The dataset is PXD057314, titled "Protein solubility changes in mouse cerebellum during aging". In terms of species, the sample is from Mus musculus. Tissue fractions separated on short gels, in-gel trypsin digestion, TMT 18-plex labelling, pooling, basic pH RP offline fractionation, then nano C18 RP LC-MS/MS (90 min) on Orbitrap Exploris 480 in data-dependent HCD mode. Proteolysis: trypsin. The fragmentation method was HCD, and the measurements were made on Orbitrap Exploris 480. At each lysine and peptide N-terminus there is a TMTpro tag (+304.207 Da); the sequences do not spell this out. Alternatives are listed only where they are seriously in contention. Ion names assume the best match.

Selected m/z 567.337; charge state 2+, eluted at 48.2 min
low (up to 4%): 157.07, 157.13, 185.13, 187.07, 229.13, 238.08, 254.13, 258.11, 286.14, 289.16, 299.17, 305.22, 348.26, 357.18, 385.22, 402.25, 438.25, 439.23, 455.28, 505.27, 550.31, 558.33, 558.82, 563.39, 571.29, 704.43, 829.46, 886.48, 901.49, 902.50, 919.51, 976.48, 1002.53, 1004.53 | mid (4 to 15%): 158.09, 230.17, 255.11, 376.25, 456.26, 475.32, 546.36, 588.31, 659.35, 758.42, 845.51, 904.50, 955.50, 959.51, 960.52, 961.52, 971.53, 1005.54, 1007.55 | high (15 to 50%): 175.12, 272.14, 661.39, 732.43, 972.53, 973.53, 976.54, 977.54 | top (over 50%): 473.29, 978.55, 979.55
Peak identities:
- 473.29: y4
- 661.39: b4
- 175.12: y1
- 732.43: b5
- 272.14: y2-NH3
- 376.25: b1
- 475.32: b2
- 758.42: y7
- 546.36: b3
- 845.51: b6
- 456.26: y4-NH3
- 158.09: y1-NH3
- 588.31: y5
- 659.35: y6
- 348.26: a1
- 558.82: p-NH3²⁺
- 385.22: y3-NH3
- 289.16: y2
- 402.25: y3
- 357.18: internal VADA
- 286.14: internal VAD
- 305.22: cleaved tag
- 571.29: y5-NH3
- 258.11: internal ADA
- 558.33: p-H2O²⁺
- 157.13: internal AL-CO
- 187.07: internal AD
- 185.13: internal AL
- 299.17: internal ALN
- 704.43: a5
- 455.28: y4-H2O
Match: AVADALNR (99%)
PTMs: only the fixed ones; Chemical formula: C42[13C]7H85N13[15N]2O15; Bonds covered: 7 of 7; Protein's organism: Mus musculus; Precursor neutral mass: 1132.659 Da; Residues the ladder does not order: none